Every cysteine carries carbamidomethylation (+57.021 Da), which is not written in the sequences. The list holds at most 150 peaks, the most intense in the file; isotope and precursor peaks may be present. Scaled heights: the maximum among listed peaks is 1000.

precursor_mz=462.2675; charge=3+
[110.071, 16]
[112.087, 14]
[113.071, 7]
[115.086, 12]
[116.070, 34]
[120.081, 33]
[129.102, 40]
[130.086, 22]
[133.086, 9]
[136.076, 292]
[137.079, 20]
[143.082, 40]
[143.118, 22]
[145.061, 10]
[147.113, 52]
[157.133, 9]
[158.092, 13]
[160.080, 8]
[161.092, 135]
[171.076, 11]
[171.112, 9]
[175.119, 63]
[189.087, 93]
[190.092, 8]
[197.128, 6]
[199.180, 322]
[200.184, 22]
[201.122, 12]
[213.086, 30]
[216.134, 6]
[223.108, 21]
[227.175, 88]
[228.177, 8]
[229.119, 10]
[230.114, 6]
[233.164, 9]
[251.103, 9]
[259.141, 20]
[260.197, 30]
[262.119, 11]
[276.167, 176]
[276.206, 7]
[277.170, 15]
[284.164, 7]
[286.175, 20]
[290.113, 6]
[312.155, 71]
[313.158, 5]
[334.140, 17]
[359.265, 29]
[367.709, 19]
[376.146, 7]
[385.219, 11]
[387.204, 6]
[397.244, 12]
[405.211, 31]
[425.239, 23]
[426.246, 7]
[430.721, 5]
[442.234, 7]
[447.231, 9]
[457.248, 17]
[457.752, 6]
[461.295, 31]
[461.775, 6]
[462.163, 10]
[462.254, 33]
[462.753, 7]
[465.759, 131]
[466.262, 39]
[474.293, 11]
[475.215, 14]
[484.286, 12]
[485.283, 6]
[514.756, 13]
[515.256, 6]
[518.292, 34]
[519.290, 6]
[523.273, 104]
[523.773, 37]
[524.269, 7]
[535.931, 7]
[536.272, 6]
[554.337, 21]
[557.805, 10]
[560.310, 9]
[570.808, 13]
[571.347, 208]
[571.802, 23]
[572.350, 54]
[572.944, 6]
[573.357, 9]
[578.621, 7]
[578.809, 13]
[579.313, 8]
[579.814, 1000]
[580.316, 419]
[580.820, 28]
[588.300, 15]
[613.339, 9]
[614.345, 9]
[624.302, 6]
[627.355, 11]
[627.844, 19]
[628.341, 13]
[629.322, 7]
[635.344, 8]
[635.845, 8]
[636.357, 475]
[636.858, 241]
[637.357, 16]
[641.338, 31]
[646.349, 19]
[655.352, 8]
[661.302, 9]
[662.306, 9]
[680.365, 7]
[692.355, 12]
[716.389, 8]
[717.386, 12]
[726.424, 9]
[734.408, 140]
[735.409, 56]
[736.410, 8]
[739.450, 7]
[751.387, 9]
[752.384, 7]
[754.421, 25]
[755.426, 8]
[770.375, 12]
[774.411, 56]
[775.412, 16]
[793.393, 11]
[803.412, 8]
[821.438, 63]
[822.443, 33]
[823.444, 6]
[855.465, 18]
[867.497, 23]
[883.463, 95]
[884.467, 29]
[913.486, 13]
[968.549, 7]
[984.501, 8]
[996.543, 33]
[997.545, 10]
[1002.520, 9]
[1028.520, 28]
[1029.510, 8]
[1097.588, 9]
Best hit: LLLDRGAQIETR 99%
Modifications: none
Theoretical neutral mass: 1383.7834 Da
Error: -2.0 ppm
Bonds covered: 11 of 11
Protein: Ankyrin-1 (Ank1, Q02357)
Residues: 253-264
Protein's organism: Mus musculus
Observed mass: 1383.781 Da
Residues whose order the peaks leave open: none
Assigned peaks: y1 = 175.119, y2 = 276.167, y3 = 405.211, y4 = 518.292, y5 = 646.349, y6 = 717.386, y7 = 774.411, y8^2 = 465.759, y9^2 = 523.273, y10^2 = 579.814, y11^2 = 636.357, b2 = 227.175, b7 = 739.450, b8 = 867.497, y1-17 = 158.092, y2-17 = 259.141, y5-17 = 629.322, y8-17 = 913.486, y8-17^2 = 457.248, y9-17 = 1028.520, y9-17^2 = 514.756, y10-18^2 = 570.808, y11-18^2 = 627.355, y11-17^2 = 627.844, a2 = 199.180, internal LD-28 = 201.122, internal LD = 229.119, internal LDR = 385.219, imm. R-17 = 112.087, a2 isotope = 200.184, b2 isotope = 228.177, y2 isotope = 277.170, y8-17^2 isotope = 457.752, y8^2 isotope = 466.262, y9-17^2 isotope = 515.256, y4 isotope = 519.290, y9^2 isotope = 523.773, y10^2 isotope = 580.316, y10^2 2nd isotope = 580.820, y11-17^2 isotope = 628.341, y11^2 isotope = 636.858, y11^2 2nd isotope = 637.357, y7 isotope = 775.412

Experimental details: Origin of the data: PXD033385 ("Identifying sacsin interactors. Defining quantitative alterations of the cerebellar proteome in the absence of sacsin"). The study's record names Homo sapiens and Mus musculus. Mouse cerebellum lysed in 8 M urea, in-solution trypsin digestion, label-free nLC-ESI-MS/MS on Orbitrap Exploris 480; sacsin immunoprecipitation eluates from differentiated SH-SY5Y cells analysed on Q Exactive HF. The sample: strain: C57BL/6; material: cerebellum; genotype: Sacs knockout; extract: whole tissue lysate (8 M urea); method: Orbitrap Exploris 480. Digestion protease: trypsin. Peptides were fragmented with HCD.